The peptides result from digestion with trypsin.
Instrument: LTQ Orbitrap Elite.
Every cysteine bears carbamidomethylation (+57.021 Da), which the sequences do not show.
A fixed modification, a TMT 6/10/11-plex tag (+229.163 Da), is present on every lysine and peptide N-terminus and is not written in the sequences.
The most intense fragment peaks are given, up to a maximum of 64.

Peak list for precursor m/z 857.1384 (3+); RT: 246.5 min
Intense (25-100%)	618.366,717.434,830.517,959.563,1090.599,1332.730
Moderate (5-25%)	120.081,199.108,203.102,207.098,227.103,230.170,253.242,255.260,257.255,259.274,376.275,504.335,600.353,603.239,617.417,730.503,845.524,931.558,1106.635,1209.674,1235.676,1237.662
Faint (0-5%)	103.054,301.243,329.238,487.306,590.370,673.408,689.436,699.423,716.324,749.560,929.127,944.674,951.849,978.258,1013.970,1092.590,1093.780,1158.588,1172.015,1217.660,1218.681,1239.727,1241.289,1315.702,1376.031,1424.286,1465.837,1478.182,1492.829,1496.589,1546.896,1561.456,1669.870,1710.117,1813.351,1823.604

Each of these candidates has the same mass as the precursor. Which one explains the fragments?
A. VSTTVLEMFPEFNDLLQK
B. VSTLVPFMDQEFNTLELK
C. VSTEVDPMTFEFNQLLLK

The answer is VSTTVLEMFPEFNDLLQK, option A. Matched ions (b and y): 15 for A, 2 for B and 2 for C.

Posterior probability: 0.98
Matched peaks:
mz,ion
120.081,imm. F
199.108,int PE-CO
203.102,int TT
227.103,int PE
230.170,cleaved tag
301.243,a1
329.238,b1
376.275,y1
487.306,y2-NH3
504.335,y2
590.370,a4
600.353,b4-H2O
603.239,int PEFND
617.417,y3
618.366,b4
689.436,a5
699.423,b5-H2O
716.324,int PEFNDL
717.434,b5
730.503,y4
830.517,b6
845.524,y5
931.558,a7
959.563,b7
1090.599,b8
1106.635,y7
1209.674,a9
1217.660,y8-H2O
1235.676,y8
1237.662,b9
1315.702,y9-NH3
1332.730,y9